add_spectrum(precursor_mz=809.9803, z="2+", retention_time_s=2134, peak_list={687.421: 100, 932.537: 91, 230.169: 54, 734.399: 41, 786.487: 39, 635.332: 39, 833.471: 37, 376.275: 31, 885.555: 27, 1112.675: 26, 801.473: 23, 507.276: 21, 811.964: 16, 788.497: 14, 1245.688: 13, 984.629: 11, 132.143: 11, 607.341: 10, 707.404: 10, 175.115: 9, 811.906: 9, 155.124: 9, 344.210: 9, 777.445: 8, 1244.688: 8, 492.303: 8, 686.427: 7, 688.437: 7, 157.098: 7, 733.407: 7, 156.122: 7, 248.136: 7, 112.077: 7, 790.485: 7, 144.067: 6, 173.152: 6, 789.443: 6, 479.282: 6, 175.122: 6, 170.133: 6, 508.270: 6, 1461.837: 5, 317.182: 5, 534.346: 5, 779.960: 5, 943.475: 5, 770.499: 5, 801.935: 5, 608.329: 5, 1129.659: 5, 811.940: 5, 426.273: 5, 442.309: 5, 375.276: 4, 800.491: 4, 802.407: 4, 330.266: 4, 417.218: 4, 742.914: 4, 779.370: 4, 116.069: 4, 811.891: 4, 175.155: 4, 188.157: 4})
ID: [TMT6plex]-NYQVVVPVDK[TMT6plex], probability 99%
Elemental formula: C69[13C]8H125N15[15N]2O20
Calculated mass: 1617.9496 Da
Intensity explained: 65%
Measured neutral mass: 1617.946 Da
Order taken from the database: P7-D9
Labelled peaks: 687.421 y4 | 932.537 b6 | 230.169 cleaved tag | 734.399 b4 | 786.487 y5 | 635.332 b3 | 833.471 b5 | 376.275 y1 | 885.555 y6 | 1112.675 y8 | 801.473 prec-NH3^2 | 507.276 b2 | 984.629 y7 | 607.341 a3 | 344.210 b1 | 479.282 a2

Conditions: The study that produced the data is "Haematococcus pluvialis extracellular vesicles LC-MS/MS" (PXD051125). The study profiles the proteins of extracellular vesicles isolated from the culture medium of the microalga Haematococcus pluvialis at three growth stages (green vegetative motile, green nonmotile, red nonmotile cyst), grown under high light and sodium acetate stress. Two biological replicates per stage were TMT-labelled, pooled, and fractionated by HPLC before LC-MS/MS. Experimental condition: organism: Haematococcus pluvialis; material: extracellular vesicles from culture medium; treatment: high light (350 µmol/m2/s) and sodium acetate (45 mM) stress; extract: exosome protein extraction kit, tryptic peptides; method: TMT labelling, HPLC fractionation, LC-MS/MS. Digestion of the proteins employed trypsin.